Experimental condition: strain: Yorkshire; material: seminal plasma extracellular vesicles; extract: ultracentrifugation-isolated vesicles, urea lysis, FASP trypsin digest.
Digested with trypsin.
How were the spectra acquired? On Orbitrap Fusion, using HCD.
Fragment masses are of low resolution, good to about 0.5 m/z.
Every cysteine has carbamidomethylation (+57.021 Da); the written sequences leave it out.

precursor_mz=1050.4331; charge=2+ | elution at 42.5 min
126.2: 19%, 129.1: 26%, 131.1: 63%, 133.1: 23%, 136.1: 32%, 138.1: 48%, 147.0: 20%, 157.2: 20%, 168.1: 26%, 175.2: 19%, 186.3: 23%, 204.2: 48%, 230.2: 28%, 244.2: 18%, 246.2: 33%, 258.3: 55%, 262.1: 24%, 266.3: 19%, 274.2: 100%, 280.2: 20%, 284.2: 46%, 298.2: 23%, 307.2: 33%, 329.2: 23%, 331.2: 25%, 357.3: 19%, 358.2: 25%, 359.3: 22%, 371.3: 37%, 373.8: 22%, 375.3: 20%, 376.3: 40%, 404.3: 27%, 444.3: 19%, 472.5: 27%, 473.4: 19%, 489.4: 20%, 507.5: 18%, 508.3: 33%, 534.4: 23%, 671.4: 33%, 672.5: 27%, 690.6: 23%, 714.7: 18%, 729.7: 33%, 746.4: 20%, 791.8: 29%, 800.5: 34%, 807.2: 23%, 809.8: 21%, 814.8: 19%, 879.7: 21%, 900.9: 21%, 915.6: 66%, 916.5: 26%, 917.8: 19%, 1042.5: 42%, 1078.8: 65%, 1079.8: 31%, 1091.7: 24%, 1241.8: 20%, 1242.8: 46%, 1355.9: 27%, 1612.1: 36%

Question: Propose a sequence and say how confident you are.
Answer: LCTNPCLYYDEYSNCK (firm, 99%)

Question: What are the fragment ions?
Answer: [(129.1, "y1-H2O"), (136.1, "immonium Y"), (147.0, "y1"), (246.2, "a2"), (274.2, "b2"), (307.2, "y2"), (357.3, "b3-H2O"), (375.3, "b3"), (404.3, "y3-NH3"), (472.5, "b4-NH3"), (489.4, "b4"), (508.3, "y4"), (671.4, "y5"), (746.4, "b6"), (800.5, "y6"), (915.6, "y7"), (916.5, "y7 iso1"), (1078.8, "y8"), (1079.8, "y8 iso1"), (1241.8, "y9"), (1612.1, "y12")]